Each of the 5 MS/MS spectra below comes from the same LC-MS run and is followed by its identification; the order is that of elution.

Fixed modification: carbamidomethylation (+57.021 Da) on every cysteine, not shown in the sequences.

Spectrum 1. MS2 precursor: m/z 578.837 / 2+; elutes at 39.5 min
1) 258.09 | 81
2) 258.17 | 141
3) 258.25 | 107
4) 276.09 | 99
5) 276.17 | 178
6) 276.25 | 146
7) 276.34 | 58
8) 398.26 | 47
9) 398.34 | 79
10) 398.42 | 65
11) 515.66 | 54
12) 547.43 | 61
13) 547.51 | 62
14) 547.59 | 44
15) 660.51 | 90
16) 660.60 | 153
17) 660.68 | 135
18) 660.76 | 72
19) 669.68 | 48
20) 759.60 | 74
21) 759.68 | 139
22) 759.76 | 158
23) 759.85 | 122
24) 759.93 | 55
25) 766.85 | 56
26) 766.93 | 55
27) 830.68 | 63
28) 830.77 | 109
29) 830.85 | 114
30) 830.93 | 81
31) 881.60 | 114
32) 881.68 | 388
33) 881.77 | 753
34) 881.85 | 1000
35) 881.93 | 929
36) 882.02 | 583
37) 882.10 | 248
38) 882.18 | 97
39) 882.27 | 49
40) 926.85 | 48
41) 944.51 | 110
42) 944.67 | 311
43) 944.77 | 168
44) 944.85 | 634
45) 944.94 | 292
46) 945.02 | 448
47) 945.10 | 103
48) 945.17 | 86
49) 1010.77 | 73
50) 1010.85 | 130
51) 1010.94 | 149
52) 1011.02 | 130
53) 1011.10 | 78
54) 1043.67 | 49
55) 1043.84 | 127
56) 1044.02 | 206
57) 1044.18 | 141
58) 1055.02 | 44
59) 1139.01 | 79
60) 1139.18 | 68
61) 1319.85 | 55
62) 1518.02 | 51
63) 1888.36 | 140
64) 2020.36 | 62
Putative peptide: IVNAVLRDEK (confidence 0.90)
Share of listed intensity explained: 27%
Ions assigned:
1) 258.09 | 81 none
2) 258.17 | 141 none
3) 258.25 | 107 none
4) 276.09 | 99 none
5) 276.17 | 178 y2
6) 276.25 | 146 none
7) 276.34 | 58 none
8) 398.26 | 47 none
9) 398.34 | 79 b4
10) 398.42 | 65 none
11) 515.66 | 54 none
12) 547.43 | 61 none
13) 547.51 | 62 y4
14) 547.59 | 44 none
15) 660.51 | 90 none
16) 660.60 | 153 y5
17) 660.68 | 135 none
18) 660.76 | 72 none
19) 669.68 | 48 none
20) 759.60 | 74 none
21) 759.68 | 139 none
22) 759.76 | 158 y6
23) 759.85 | 122 none
24) 759.93 | 55 none
25) 766.85 | 56 b7
26) 766.93 | 55 none
27) 830.68 | 63 none
28) 830.77 | 109 none
29) 830.85 | 114 y7
30) 830.93 | 81 none
31) 881.60 | 114 none
32) 881.68 | 388 none
33) 881.77 | 753 none
34) 881.85 | 1000 b8
35) 881.93 | 929 none
36) 882.02 | 583 none
37) 882.10 | 248 none
38) 882.18 | 97 none
39) 882.27 | 49 none
40) 926.85 | 48 y8-H2O
41) 944.51 | 110 none
42) 944.67 | 311 none
43) 944.77 | 168 none
44) 944.85 | 634 y8
45) 944.94 | 292 none
46) 945.02 | 448 none
47) 945.10 | 103 none
48) 945.17 | 86 none
49) 1010.77 | 73 none
50) 1010.85 | 130 none
51) 1010.94 | 149 b9
52) 1011.02 | 130 none
53) 1011.10 | 78 none
54) 1043.67 | 49 none
55) 1043.84 | 127 none
56) 1044.02 | 206 y9
57) 1044.18 | 141 none
58) 1055.02 | 44 none
59) 1139.01 | 79 none
60) 1139.18 | 68 none
61) 1319.85 | 55 none
62) 1518.02 | 51 none
63) 1888.36 | 140 none
64) 2020.36 | 62 none

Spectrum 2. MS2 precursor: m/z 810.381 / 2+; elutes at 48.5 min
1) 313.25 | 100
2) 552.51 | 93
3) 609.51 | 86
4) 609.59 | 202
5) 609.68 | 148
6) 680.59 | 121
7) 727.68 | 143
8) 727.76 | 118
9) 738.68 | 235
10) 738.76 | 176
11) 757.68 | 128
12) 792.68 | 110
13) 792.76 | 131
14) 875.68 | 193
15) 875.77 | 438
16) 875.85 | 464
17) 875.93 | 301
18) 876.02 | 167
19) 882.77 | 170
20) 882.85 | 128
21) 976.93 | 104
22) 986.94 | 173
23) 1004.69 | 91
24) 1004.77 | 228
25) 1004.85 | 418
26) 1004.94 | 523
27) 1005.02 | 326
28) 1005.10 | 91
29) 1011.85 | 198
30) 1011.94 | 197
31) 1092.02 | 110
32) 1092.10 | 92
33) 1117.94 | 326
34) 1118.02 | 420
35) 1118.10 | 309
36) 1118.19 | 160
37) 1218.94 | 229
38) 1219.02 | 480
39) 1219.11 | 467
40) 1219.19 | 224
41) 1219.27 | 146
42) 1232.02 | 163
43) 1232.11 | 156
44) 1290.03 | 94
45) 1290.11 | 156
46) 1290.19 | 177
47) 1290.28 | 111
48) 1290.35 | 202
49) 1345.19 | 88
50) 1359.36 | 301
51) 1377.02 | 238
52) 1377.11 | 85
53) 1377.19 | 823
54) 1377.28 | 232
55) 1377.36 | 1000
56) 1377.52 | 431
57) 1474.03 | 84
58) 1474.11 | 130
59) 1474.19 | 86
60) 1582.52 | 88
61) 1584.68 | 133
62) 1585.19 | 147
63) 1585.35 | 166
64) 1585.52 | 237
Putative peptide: NESATLEHEGYLEK (confidence 0.99)
Share of listed intensity explained: 24%
Ions assigned:
1) 313.25 | 100 none
2) 552.51 | 93 y4
3) 609.51 | 86 none
4) 609.59 | 202 y5
5) 609.68 | 148 none
6) 680.59 | 121 none
7) 727.68 | 143 b7-H2O
8) 727.76 | 118 none
9) 738.68 | 235 y6
10) 738.76 | 176 none
11) 757.68 | 128 none
12) 792.68 | 110 none
13) 792.76 | 131 none
14) 875.68 | 193 none
15) 875.77 | 438 none
16) 875.85 | 464 y7
17) 875.93 | 301 none
18) 876.02 | 167 none
19) 882.77 | 170 b8
20) 882.85 | 128 none
21) 976.93 | 104 none
22) 986.94 | 173 none
23) 1004.69 | 91 none
24) 1004.77 | 228 none
25) 1004.85 | 418 none
26) 1004.94 | 523 y8
27) 1005.02 | 326 none
28) 1005.10 | 91 none
29) 1011.85 | 198 b9
30) 1011.94 | 197 none
31) 1092.02 | 110 none
32) 1092.10 | 92 none
33) 1117.94 | 326 none
34) 1118.02 | 420 y9
35) 1118.10 | 309 none
36) 1118.19 | 160 none
37) 1218.94 | 229 none
38) 1219.02 | 480 y10
39) 1219.11 | 467 none
40) 1219.19 | 224 none
41) 1219.27 | 146 none
42) 1232.02 | 163 none
43) 1232.11 | 156 none
44) 1290.03 | 94 none
45) 1290.11 | 156 y11
46) 1290.19 | 177 none
47) 1290.28 | 111 none
48) 1290.35 | 202 none
49) 1345.19 | 88 none
50) 1359.36 | 301 none
51) 1377.02 | 238 y12
52) 1377.11 | 85 none
53) 1377.19 | 823 none
54) 1377.28 | 232 none
55) 1377.36 | 1000 none
56) 1377.52 | 431 none
57) 1474.03 | 84 none
58) 1474.11 | 130 b13
59) 1474.19 | 86 none
60) 1582.52 | 88 none
61) 1584.68 | 133 none
62) 1585.19 | 147 none
63) 1585.35 | 166 none
64) 1585.52 | 237 none

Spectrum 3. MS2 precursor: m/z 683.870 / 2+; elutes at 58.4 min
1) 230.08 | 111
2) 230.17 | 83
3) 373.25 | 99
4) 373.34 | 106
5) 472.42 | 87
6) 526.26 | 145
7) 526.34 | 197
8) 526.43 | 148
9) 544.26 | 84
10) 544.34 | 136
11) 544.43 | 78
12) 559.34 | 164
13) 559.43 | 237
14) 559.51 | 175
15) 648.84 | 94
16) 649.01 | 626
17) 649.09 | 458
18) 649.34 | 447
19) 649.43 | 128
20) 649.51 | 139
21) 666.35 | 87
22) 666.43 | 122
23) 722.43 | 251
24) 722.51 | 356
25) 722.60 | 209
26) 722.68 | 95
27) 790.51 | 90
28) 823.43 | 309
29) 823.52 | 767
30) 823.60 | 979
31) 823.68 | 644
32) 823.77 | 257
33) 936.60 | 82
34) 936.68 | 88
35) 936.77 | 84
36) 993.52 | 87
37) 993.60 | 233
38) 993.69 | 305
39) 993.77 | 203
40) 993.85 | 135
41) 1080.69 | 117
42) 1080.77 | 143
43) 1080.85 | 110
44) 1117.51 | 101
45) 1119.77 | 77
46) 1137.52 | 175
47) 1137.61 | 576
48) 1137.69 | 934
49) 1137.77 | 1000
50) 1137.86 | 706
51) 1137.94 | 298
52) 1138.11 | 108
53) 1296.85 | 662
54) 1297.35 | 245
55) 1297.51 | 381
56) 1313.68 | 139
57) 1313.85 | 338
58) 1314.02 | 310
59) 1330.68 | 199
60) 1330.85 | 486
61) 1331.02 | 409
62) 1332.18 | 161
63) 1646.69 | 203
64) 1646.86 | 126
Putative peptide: TQGSGITYSVVVR (confidence 0.90)
Share of listed intensity explained: 23%
Ions assigned:
1) 230.08 | 111 b2
2) 230.17 | 83 none
3) 373.25 | 99 none
4) 373.34 | 106 y3
5) 472.42 | 87 y4
6) 526.26 | 145 none
7) 526.34 | 197 b6-H2O
8) 526.43 | 148 none
9) 544.26 | 84 none
10) 544.34 | 136 b6
11) 544.43 | 78 none
12) 559.34 | 164 none
13) 559.43 | 237 y5
14) 559.51 | 175 none
15) 648.84 | 94 none
16) 649.01 | 626 none
17) 649.09 | 458 none
18) 649.34 | 447 none
19) 649.43 | 128 none
20) 649.51 | 139 none
21) 666.35 | 87 none
22) 666.43 | 122 none
23) 722.43 | 251 none
24) 722.51 | 356 y6
25) 722.60 | 209 none
26) 722.68 | 95 none
27) 790.51 | 90 b8-H2O
28) 823.43 | 309 none
29) 823.52 | 767 none
30) 823.60 | 979 y7
31) 823.68 | 644 none
32) 823.77 | 257 none
33) 936.60 | 82 none
34) 936.68 | 88 y8
35) 936.77 | 84 none
36) 993.52 | 87 none
37) 993.60 | 233 none
38) 993.69 | 305 y9
39) 993.77 | 203 none
40) 993.85 | 135 none
41) 1080.69 | 117 none
42) 1080.77 | 143 y10
43) 1080.85 | 110 none
44) 1117.51 | 101 none
45) 1119.77 | 77 y11-H2O
46) 1137.52 | 175 none
47) 1137.61 | 576 none
48) 1137.69 | 934 none
49) 1137.77 | 1000 y11
50) 1137.86 | 706 none
51) 1137.94 | 298 none
52) 1138.11 | 108 none
53) 1296.85 | 662 none
54) 1297.35 | 245 none
55) 1297.51 | 381 none
56) 1313.68 | 139 none
57) 1313.85 | 338 none
58) 1314.02 | 310 none
59) 1330.68 | 199 none
60) 1330.85 | 486 none
61) 1331.02 | 409 none
62) 1332.18 | 161 none
63) 1646.69 | 203 none
64) 1646.86 | 126 none

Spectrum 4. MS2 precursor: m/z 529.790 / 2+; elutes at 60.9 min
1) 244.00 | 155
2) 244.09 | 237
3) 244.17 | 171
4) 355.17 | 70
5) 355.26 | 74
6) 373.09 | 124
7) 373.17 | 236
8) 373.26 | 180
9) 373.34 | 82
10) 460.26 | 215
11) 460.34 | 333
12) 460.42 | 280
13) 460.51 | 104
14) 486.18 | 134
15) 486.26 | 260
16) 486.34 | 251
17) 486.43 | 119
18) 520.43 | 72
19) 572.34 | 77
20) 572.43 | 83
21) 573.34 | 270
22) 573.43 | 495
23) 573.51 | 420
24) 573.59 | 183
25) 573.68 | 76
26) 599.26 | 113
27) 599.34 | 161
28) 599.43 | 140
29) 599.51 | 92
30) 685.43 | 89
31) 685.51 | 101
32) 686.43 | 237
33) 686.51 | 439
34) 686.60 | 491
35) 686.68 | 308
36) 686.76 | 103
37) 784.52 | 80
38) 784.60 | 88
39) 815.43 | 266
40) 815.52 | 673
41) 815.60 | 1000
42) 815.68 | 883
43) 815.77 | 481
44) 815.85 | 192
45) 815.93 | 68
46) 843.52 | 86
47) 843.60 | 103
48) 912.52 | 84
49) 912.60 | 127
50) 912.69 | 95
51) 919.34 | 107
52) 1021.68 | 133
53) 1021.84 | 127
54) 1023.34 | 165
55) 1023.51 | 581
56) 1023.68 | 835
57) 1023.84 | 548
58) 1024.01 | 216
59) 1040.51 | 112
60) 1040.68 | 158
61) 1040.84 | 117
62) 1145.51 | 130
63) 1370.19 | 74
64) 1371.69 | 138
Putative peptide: DQELIELAK (confidence 0.90)
Share of listed intensity explained: 23%
Ions assigned:
1) 244.00 | 155 none
2) 244.09 | 237 b2
3) 244.17 | 171 none
4) 355.17 | 70 none
5) 355.26 | 74 b3-H2O
6) 373.09 | 124 none
7) 373.17 | 236 b3
8) 373.26 | 180 none
9) 373.34 | 82 none
10) 460.26 | 215 none
11) 460.34 | 333 y4
12) 460.42 | 280 none
13) 460.51 | 104 none
14) 486.18 | 134 none
15) 486.26 | 260 b4
16) 486.34 | 251 none
17) 486.43 | 119 none
18) 520.43 | 72 none
19) 572.34 | 77 none
20) 572.43 | 83 none
21) 573.34 | 270 none
22) 573.43 | 495 y5
23) 573.51 | 420 none
24) 573.59 | 183 none
25) 573.68 | 76 none
26) 599.26 | 113 none
27) 599.34 | 161 b5
28) 599.43 | 140 none
29) 599.51 | 92 none
30) 685.43 | 89 none
31) 685.51 | 101 none
32) 686.43 | 237 none
33) 686.51 | 439 none
34) 686.60 | 491 y6
35) 686.68 | 308 none
36) 686.76 | 103 none
37) 784.52 | 80 none
38) 784.60 | 88 none
39) 815.43 | 266 none
40) 815.52 | 673 none
41) 815.60 | 1000 y7
42) 815.68 | 883 none
43) 815.77 | 481 none
44) 815.85 | 192 none
45) 815.93 | 68 none
46) 843.52 | 86 none
47) 843.60 | 103 none
48) 912.52 | 84 none
49) 912.60 | 127 b8
50) 912.69 | 95 none
51) 919.34 | 107 none
52) 1021.68 | 133 none
53) 1021.84 | 127 none
54) 1023.34 | 165 none
55) 1023.51 | 581 none
56) 1023.68 | 835 none
57) 1023.84 | 548 none
58) 1024.01 | 216 none
59) 1040.51 | 112 none
60) 1040.68 | 158 none
61) 1040.84 | 117 none
62) 1145.51 | 130 none
63) 1370.19 | 74 none
64) 1371.69 | 138 none

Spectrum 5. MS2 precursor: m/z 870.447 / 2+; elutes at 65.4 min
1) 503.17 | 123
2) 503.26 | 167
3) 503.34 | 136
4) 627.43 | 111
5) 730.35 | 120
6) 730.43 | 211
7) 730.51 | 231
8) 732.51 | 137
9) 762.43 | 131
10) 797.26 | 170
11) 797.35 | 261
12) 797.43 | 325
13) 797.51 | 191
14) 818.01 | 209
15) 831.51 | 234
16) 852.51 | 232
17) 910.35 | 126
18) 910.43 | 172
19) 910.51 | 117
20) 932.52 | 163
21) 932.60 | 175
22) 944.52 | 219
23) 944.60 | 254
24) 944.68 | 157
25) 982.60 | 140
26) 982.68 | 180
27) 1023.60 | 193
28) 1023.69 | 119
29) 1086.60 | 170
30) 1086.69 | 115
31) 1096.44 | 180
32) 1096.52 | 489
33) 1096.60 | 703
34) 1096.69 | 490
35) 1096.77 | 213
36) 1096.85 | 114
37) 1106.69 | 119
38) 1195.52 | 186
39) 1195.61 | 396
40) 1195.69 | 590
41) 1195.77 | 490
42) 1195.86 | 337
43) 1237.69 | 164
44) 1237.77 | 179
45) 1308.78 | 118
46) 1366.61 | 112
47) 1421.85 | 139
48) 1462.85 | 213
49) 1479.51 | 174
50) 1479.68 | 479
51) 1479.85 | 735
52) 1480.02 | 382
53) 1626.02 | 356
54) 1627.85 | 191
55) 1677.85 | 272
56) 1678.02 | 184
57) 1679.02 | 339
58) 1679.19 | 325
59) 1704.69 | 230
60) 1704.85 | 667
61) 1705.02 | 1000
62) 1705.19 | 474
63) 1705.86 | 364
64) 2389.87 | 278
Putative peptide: IFGNIVNDHNIEQAR (confidence 0.90)
Share of listed intensity explained: 20%
Ions assigned:
1) 503.17 | 123 none
2) 503.26 | 167 y4
3) 503.34 | 136 none
4) 627.43 | 111 b6-NH3
5) 730.35 | 120 none
6) 730.43 | 211 none
7) 730.51 | 231 y6
8) 732.51 | 137 none
9) 762.43 | 131 none
10) 797.26 | 170 none
11) 797.35 | 261 none
12) 797.43 | 325 none
13) 797.51 | 191 none
14) 818.01 | 209 none
15) 831.51 | 234 none
16) 852.51 | 232 none
17) 910.35 | 126 none
18) 910.43 | 172 none
19) 910.51 | 117 none
20) 932.52 | 163 none
21) 932.60 | 175 none
22) 944.52 | 219 none
23) 944.60 | 254 none
24) 944.68 | 157 none
25) 982.60 | 140 none
26) 982.68 | 180 y8
27) 1023.60 | 193 none
28) 1023.69 | 119 none
29) 1086.60 | 170 none
30) 1086.69 | 115 none
31) 1096.44 | 180 none
32) 1096.52 | 489 none
33) 1096.60 | 703 y9
34) 1096.69 | 490 none
35) 1096.77 | 213 none
36) 1096.85 | 114 none
37) 1106.69 | 119 b10-H2O
38) 1195.52 | 186 none
39) 1195.61 | 396 none
40) 1195.69 | 590 y10
41) 1195.77 | 490 none
42) 1195.86 | 337 none
43) 1237.69 | 164 none
44) 1237.77 | 179 b11
45) 1308.78 | 118 y11
46) 1366.61 | 112 b12
47) 1421.85 | 139 none
48) 1462.85 | 213 y13-NH3
49) 1479.51 | 174 none
50) 1479.68 | 479 none
51) 1479.85 | 735 y13
52) 1480.02 | 382 none
53) 1626.02 | 356 none
54) 1627.85 | 191 none
55) 1677.85 | 272 none
56) 1678.02 | 184 none
57) 1679.02 | 339 none
58) 1679.19 | 325 none
59) 1704.69 | 230 none
60) 1704.85 | 667 none
61) 1705.02 | 1000 none
62) 1705.19 | 474 none
63) 1705.86 | 364 none
64) 2389.87 | 278 none

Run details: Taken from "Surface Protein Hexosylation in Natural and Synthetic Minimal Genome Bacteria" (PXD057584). Species listed for the study: Mycoplasmoides genitalium G37 and Mycoplasma mycoides subsp. capri str. GM12. Sample details: strain: JCVI-Syn3A; material: membrane-enriched cell fraction; genotype: synthetic minimal genome; medium: SP4 medium with 3 mg/mL maltose; time: stationary phase; extract: trypsin/Lys-C digest, C18 cleanup. Enzymatic digestion was performed using trypsin. The mass spectrometer used for acquisition was LTQ Orbitrap Velos Pro. Fragments were measured at unit resolution, so match them within 0.5 m/z.